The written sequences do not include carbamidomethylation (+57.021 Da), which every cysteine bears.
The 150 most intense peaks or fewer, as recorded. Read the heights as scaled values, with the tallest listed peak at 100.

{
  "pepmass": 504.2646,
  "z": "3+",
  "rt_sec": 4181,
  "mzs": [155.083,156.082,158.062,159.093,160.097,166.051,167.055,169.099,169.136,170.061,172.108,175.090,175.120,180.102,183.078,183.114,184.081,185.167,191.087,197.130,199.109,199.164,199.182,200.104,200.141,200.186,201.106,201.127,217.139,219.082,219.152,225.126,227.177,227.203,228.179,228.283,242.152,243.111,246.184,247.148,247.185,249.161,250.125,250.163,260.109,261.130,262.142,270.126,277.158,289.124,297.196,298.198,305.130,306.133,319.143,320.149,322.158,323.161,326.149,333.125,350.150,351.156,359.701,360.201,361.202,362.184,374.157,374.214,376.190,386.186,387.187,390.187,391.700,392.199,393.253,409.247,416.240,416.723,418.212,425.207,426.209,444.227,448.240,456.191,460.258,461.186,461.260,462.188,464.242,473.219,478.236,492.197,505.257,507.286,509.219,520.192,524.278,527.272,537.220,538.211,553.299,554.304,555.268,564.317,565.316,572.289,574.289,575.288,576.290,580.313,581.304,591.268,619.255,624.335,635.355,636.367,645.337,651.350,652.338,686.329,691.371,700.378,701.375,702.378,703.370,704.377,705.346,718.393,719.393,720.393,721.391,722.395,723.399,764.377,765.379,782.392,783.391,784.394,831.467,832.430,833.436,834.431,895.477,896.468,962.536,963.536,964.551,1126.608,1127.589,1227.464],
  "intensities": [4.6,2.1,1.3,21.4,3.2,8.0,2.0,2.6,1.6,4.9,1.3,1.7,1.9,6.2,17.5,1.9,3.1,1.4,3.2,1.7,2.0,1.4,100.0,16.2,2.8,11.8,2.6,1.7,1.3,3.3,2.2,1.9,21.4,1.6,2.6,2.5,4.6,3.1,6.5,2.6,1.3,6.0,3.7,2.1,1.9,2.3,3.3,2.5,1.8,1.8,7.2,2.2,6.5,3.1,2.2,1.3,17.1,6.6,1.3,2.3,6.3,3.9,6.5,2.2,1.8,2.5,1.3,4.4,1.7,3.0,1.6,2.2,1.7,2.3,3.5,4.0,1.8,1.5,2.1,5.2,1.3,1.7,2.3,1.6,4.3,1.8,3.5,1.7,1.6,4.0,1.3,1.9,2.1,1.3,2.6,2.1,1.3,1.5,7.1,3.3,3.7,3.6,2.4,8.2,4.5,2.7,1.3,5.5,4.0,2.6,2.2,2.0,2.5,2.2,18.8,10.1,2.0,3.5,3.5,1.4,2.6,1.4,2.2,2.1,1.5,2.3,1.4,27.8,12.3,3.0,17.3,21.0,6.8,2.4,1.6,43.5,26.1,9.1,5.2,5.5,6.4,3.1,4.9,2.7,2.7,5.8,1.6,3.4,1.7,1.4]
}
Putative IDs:
  AQWYLQPAKYDK - confident, 99%
Mods: none
Chemical formula: C72H103N17O19
Calculated monoisotopic mass: 1509.7616 Da
Precursor mass error: +6.8 ppm
Cleavages seen: 8 of 11
Measured neutral mass: 1509.772 Da
Identified fragments: Imm-W (159.093), Imm-W 13C (160.097), a2 (172.108), b2-17 (183.078), b2-17 13C (184.081), b2 (200.104), b2 13C (201.106), y2 (262.142), y4(2+) (277.158), b3 (386.186), b3 13C (387.187), y7-17(2+) (416.723), y3 (425.207), y3 13C (426.209), y4 (553.299), y5 (624.335), y6-18 (703.370), y6-17 (704.377), y6 (721.391), y7-17 (832.430), y8 (962.536)
Probable co-eluting peptide: LIM[Oxidation]AGNFVK [z=2] - b2 (227.177), y2 (246.184), b3 (374.214), y3 (393.253), y5 (564.317), y6 (635.355), y7 (782.392), y8 (895.477)

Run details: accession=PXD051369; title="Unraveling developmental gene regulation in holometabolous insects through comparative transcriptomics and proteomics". Sampled organism(s): Bombyx mori. Conditions of this sample: material: whole animal; time: egg, freshly laid (white); stage: egg. The protease used was trypsin. MS2 spectra: HCD, acquired on Orbitrap Exploris 480.